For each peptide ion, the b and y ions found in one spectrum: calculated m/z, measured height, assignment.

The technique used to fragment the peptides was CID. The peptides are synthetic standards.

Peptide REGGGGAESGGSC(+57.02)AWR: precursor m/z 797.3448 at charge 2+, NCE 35
[
880.373; 100.00% y(8)
714.317; 89.01% b(8)
1233.491; 64.01% b(14)
1419.571; 58.98% b(15)
1308.539; 40.99% y(14)
1437.581; 34.01% y(15)
710.289; 33.01% b(15)++
432.235; 21.00% y(3)
585.274; 21.00% b(7)
736.320; 20.00% y(6)
1162.454; 20.00% b(13)
617.249; 16.00% b(14)++
915.391; 16.00% b(11)
858.370; 15.00% b(10)
1002.424; 14.00% b(12)
1009.416; 13.00% y(9)
719.294; 11.00% y(15)++
1194.496; 11.00% y(12)
286.151; 9.00% b(2)
501.715; 9.00% b(12)++
1251.517; 9.00% y(13)
457.215; 8.00% b(5)
626.262; 8.00% y(13)++
361.198; 7.00% y(2)
400.194; 7.00% b(4)
514.237; 7.00% b(6)
654.773; 7.00% y(14)++
429.689; 6.00% b(10)++
592.266; 6.00% y(4)
679.298; 6.00% y(5)
793.341; 6.00% y(7)
1080.453; 6.00% y(10)
540.730; 5.00% y(10)++
569.241; 4.00% y(11)++
581.731; 4.00% b(13)++
1137.474; 4.00% y(11)
343.172; 3.00% b(3)
357.662; 3.00% b(8)++
401.178; 3.00% b(9)++
505.211; 3.00% y(9)++
801.349; 3.00% b(9)
440.690; 2.00% y(8)++
458.199; 2.00% b(11)++
]

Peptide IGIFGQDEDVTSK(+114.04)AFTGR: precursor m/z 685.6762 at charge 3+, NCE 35
[
812.882; 100.00% y(14)++
886.416; 81.01% y(15)++
971.469; 34.01% y(17)++
551.294; 28.00% y(5)
480.257; 24.00% y(4)
491.259; 14.00% y(8)++
440.735; 13.00% y(7)++
942.958; 13.00% y(16)++
540.793; 12.00% y(9)++
662.828; 12.00% y(11)++
284.197; 9.00% b(3)
333.188; 9.00% y(3)
784.371; 9.00% y(13)++
880.464; 9.00% y(7)
981.511; 9.00% y(8)
431.265; 8.00% b(4)
598.307; 8.00% y(10)++
720.342; 8.00% y(12)++
793.432; 8.00% y(6)
397.219; 7.00% y(6)++
975.442; 7.00% b(9)
1074.510; 7.00% b(10)
616.345; 5.00% b(6)
232.140; 4.00% y(2)
731.372; 4.00% b(7)
912.444; 4.00% b(16)++
488.287; 3.00% b(5)
752.868; 3.00% b(13)++
788.386; 3.00% b(14)++
861.920; 3.00% b(15)++
1175.558; 3.00% b(11)
860.415; 2.00% b(8)
940.955; 2.00% b(17)++
1195.607; 2.00% y(10)
240.632; 1.00% y(4)++
276.150; 1.00% y(5)++
1080.580; 1.00% y(9)
1262.590; 1.00% b(12)
1439.676; 1.00% y(12)
]

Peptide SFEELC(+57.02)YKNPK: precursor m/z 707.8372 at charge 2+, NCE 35
[
809.397; 100.00% y(6)
922.482; 68.02% y(7)
590.787; 62.01% y(9)++
1171.509; 56.01% b(9)
649.367; 41.99% y(5)
358.208; 40.99% y(3)
1051.524; 40.99% y(8)
1180.567; 33.01% y(9)
244.166; 26.00% y(2)
526.266; 23.00% y(8)++
493.193; 20.00% b(4)
664.321; 17.00% y(10)++
929.371; 17.00% b(7)
486.303; 16.00% y(4)
235.108; 14.00% b(2)
1057.466; 14.00% b(8)
364.150; 12.00% b(3)
606.277; 11.00% b(5)
461.744; 9.00% y(7)++
766.308; 9.00% b(6)
405.202; 3.00% y(6)++
586.258; 2.00% b(9)++
634.784; 2.00% b(10)++
]

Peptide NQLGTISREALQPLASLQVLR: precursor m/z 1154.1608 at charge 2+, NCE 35
[
996.620; 100.00% y(9)
1311.702; 77.98% b(12)
1124.679; 52.00% y(10)
1308.800; 50.00% y(12)
1437.842; 35.01% y(13)
1183.643; 25.00% b(11)
999.522; 24.00% b(9)
1237.763; 23.00% y(11)
976.568; 18.99% y(18)++
1033.110; 17.00% y(19)++
1592.875; 17.00% b(15)
715.446; 16.00% y(6)
1070.559; 13.00% b(10)
797.475; 12.00% y(14)++
870.479; 12.00% b(8)
840.991; 11.00% y(15)++
1593.943; 11.00% y(14)
786.483; 10.00% y(7)
1521.838; 10.00% b(14)
1680.976; 10.00% y(15)
897.533; 9.00% y(16)++
592.325; 8.00% b(11)++
948.057; 8.00% y(17)++
1010.563; 8.00% b(19)++
1097.139; 8.00% y(20)++
1792.992; 8.00% b(17)
628.414; 7.00% y(5)
656.354; 6.00% b(12)++
899.567; 6.00% y(8)
1679.907; 6.00% b(16)
1794.060; 6.00% y(16)
515.330; 5.00% y(4)
719.425; 5.00% y(13)++
1921.050; 5.00% b(18)
627.346; 4.00% b(6)
356.193; 3.00% b(3)
387.271; 3.00% y(3)
704.881; 3.00% b(13)++
796.941; 3.00% b(15)++
514.262; 2.00% b(5)
654.904; 2.00% y(12)++
761.423; 2.00% b(14)++
840.457; 2.00% b(16)++
619.385; 1.00% y(11)++
714.378; 1.00% b(7)
896.999; 1.00% b(17)++
1067.105; 1.00% b(20)++
1408.754; 1.00% b(13)
]

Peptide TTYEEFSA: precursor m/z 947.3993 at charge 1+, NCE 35
[
771.320; 100.00% b(6)
858.352; 62.99% b(7)
624.251; 42.99% b(5)
745.304; 15.00% y(6)
495.209; 10.00% b(4)
582.241; 7.00% y(5)
453.198; 4.00% y(4)
324.155; 2.00% y(3)
366.166; 1.00% b(3)
]

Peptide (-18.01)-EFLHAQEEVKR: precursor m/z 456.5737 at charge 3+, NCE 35
[
430.235; 100.00% y(7)++
498.765; 68.02% y(8)++
509.251; 39.99% b(4)
402.282; 33.01% y(3)
201.645; 22.00% y(3)++
660.367; 21.00% y(5)
303.214; 20.00% y(2)
531.325; 20.00% y(4)
708.346; 18.01% b(6)
555.307; 16.00% y(9)++
837.389; 15.00% b(7)
175.119; 14.00% y(1)
580.288; 13.00% b(5)
966.432; 13.00% b(8)
597.301; 12.00% b(10)++
394.717; 11.00% y(6)++
266.166; 7.00% y(4)++
419.198; 5.00% b(7)++
259.108; 4.00% b(2)
372.192; 4.00% b(3)
788.426; 4.00% y(6)
330.687; 3.00% y(5)++
354.677; 3.00% b(6)++
859.463; 3.00% y(7)
290.648; 1.00% b(5)++
483.719; 1.00% b(8)++
533.254; 1.00% b(9)++
1065.500; 1.00% b(9)
]

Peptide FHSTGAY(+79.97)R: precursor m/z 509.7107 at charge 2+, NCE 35
[
734.287; 100.00% y(6)
285.135; 87.01% b(2)
647.255; 33.01% y(5)
436.177; 24.00% y(7)++
175.119; 20.00% y(1)
844.303; 14.00% b(7)
372.167; 13.00% b(3)
546.207; 12.00% y(4)
273.607; 9.00% y(4)++
473.214; 5.00% b(4)
489.186; 3.00% y(3)
324.131; 2.00% y(5)++
367.647; 2.00% y(6)++
418.149; 2.00% y(2)
530.236; 2.00% b(5)
871.346; 2.00% y(7)
422.655; 1.00% b(7)++
601.273; 1.00% b(6)
]

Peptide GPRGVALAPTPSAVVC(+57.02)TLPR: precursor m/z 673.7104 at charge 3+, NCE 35
[
550.300; 100.00% y(10)++
874.480; 91.02% b(18)++
722.431; 87.01% b(8)
649.350; 37.01% y(12)++
920.531; 34.01% b(10)
637.864; 31.01% b(14)++
272.172; 29.00% y(2)
588.330; 26.00% b(13)++
745.403; 26.00% y(6)
646.334; 24.00% y(5)
817.938; 18.99% b(17)++
1099.593; 18.01% y(10)
687.399; 17.00% b(15)++
844.471; 17.00% y(7)
460.769; 16.00% b(10)++
767.414; 11.00% b(16)++
385.256; 10.00% y(3)
651.394; 10.00% b(7)
486.303; 8.00% y(4)
323.671; 7.00% y(5)++
410.245; 7.00% b(9)++
552.812; 7.00% b(12)++
1002.540; 7.00% y(9)
538.310; 5.00% b(6)
684.869; 5.00% y(13)++
915.508; 4.00% y(8)
923.006; 4.00% b(19)++
361.719; 3.00% b(8)++
600.824; 3.00% y(11)++
1297.693; 3.00% y(12)
326.200; 2.00% b(7)++
368.204; 2.00% b(4)
373.205; 2.00% y(6)++
501.774; 2.00% y(9)++
776.929; 2.00% y(15)++
819.484; 2.00% b(9)
1104.616; 2.00% b(12)
1200.641; 2.00% y(11)
243.655; 1.00% y(4)++
422.739; 1.00% y(7)++
509.296; 1.00% b(11)++
1175.653; 1.00% b(13)
1274.722; 1.00% b(14)
]

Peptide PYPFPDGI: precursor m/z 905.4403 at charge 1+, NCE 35
[
645.324; 100.00% y(6)
401.203; 40.99% y(4)
505.245; 16.00% b(4)
717.324; 13.00% b(6)
774.346; 12.00% b(7)
808.388; 7.00% y(7)
548.271; 4.00% y(5)
358.176; 2.00% b(3)
602.297; 1.00% b(5)
]

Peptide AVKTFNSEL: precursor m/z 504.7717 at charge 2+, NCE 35
[
838.430; 100.00% y(7)
710.336; 91.02% y(6)
877.441; 73.00% b(8)
439.224; 60.01% b(8)++
661.367; 29.00% b(6)
171.113; 24.00% b(2)
547.324; 23.00% b(5)
299.208; 21.00% b(3)
462.219; 21.00% y(4)
348.177; 17.00% y(3)
748.399; 17.00% b(7)
400.255; 10.00% b(4)
609.288; 8.00% y(5)
261.145; 7.00% y(2)
331.187; 5.00% b(6)++
469.253; 5.00% y(8)++
374.703; 4.00% b(7)++
419.719; 4.00% y(7)++
200.631; 2.00% b(4)++
]

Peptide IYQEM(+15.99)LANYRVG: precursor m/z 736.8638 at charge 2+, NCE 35
[
649.814; 100.00% b(10)++
608.315; 40.99% y(5)
699.348; 38.99% b(11)++
494.272; 32.01% y(4)
679.352; 30.00% y(6)
598.790; 29.00% y(10)++
680.322; 26.00% y(11)++
1142.519; 23.00% b(9)
331.209; 22.00% y(3)
865.412; 22.00% b(7)
979.455; 18.99% b(8)
1068.514; 17.00% y(9)
792.436; 16.00% y(7)
681.291; 14.00% b(5)
794.375; 13.00% b(6)
939.472; 12.00% y(8)
1196.573; 9.00% y(10)
405.213; 6.00% b(3)
534.256; 6.00% b(4)
277.155; 4.00% b(2)
1298.620; 4.00% b(10)
470.239; 2.00% y(8)++
396.722; 1.00% y(7)++
]

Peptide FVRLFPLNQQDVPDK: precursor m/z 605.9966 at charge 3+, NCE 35
[
359.193; 100.00% y(3)
729.399; 75.00% b(12)++
577.296; 52.00% y(10)++
663.398; 45.00% b(5)
701.346; 34.01% y(6)
472.228; 31.01% y(8)++
573.288; 29.00% y(5)
437.271; 27.00% b(7)++
558.322; 26.00% b(9)++
679.864; 25.00% b(11)++
873.535; 24.00% b(7)
494.292; 21.00% b(8)++
829.405; 21.00% y(7)
380.729; 20.00% b(6)++
622.351; 18.99% b(10)++
943.448; 18.99% y(8)
415.206; 14.00% y(7)++
458.261; 13.00% y(4)
835.438; 9.00% b(14)++
707.372; 7.00% y(12)++
987.577; 7.00% b(8)
403.245; 6.00% b(3)
785.423; 6.00% y(13)++
516.329; 5.00% b(4)
650.830; 5.00% y(11)++
777.925; 5.00% b(13)++
262.140; 4.00% y(2)
332.202; 4.00% b(5)++
351.177; 2.00% y(6)++
1056.532; 2.00% y(9)
1153.585; 2.00% y(10)
760.450; 1.00% b(6)
834.957; 1.00% y(14)++
1115.636; 1.00% b(9)
]

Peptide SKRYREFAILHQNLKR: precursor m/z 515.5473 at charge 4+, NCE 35
[
701.391; 100.00% b(11)++
632.862; 66.99% b(10)++
548.630; 43.99% b(13)+++
658.399; 32.01% y(5)
629.023; 30.00% b(15)+++
530.341; 29.00% y(4)
467.930; 18.99% b(11)+++
576.320; 18.99% b(9)++
175.119; 12.00% y(1)
398.233; 11.00% y(6)++
586.325; 11.00% b(14)+++
416.298; 10.00% y(3)
329.703; 8.00% y(5)++
563.318; 8.00% y(13)+++
878.984; 7.00% b(14)++
303.214; 6.00% y(2)
410.725; 6.00% b(6)++
346.204; 5.00% b(5)++
620.370; 5.00% y(10)++
519.778; 4.00% b(8)++
265.674; 3.00% y(4)++
454.775; 3.00% y(7)++
615.352; 3.00% y(14)+++
684.891; 3.00% y(11)++
765.420; 3.00% b(12)++
795.458; 3.00% y(6)
822.442; 3.00% b(13)++
372.235; 2.00% b(3)
484.259; 2.00% b(7)++
546.835; 2.00% y(9)++
658.050; 2.00% y(15)+++
422.244; 1.00% b(10)+++
]

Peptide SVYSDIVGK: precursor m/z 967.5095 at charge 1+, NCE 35
[
781.409; 100.00% y(7)
665.314; 80.71% b(6)
552.230; 73.68% b(5)
764.383; 66.65% b(7)
416.287; 59.67% y(4)
618.346; 50.88% y(6)
303.203; 43.85% y(3)
821.404; 40.36% b(8)
531.314; 29.83% y(5)
350.171; 17.54% b(3)
437.203; 7.02% b(4)
880.477; 1.75% y(8)
]